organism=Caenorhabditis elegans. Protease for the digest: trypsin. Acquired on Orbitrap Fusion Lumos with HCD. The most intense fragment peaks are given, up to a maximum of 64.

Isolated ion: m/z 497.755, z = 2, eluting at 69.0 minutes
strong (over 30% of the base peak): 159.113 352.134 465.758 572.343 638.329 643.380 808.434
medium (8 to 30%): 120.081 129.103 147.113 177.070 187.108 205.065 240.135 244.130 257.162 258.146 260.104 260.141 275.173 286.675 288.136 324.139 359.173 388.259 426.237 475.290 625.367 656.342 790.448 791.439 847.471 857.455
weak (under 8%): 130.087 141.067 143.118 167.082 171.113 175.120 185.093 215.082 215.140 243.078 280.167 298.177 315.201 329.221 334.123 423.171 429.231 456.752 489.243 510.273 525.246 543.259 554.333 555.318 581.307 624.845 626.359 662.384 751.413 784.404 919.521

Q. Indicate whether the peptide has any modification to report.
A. Yes, it carries oxidation on M1.

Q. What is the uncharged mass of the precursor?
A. 993.495 Da, which is the difference m/z − 1.00728 multiplied by 2.

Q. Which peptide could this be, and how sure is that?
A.
#1 M(ox)GFAPSLQK, 99%

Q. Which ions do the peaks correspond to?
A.
y5 572.34
y6 643.38
b3 352.13
precursor-64^2 465.76
b2 205.07
y8 847.47
y7 790.45
imm F 120.08
b3-64 288.14
y5^2 286.68
y2-17 258.15
int. PSLQ 426.24
y2 275.17
a3 324.14
a2 177.07
y1 147.11
y3 388.26
y1-18 129.10
y2-18 257.16
y4 475.29
y6-18 625.37
b4-64 359.17
b7-64 656.34
precursor-17^2 489.24
y5-18 554.33
b4 423.17
int. PSL-18 280.17
int. PS-18 167.08
y5-17 555.32
b6-64 543.26
y1-17 130.09
int. PS 185.09
int. PSL 298.18
y6-17 626.36
b2-64 141.07
b8-64 784.40
b3-18 334.12

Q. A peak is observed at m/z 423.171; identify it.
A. m/z 423.171 represents b4, namely the first 4 residues (MGFA), charge 1+.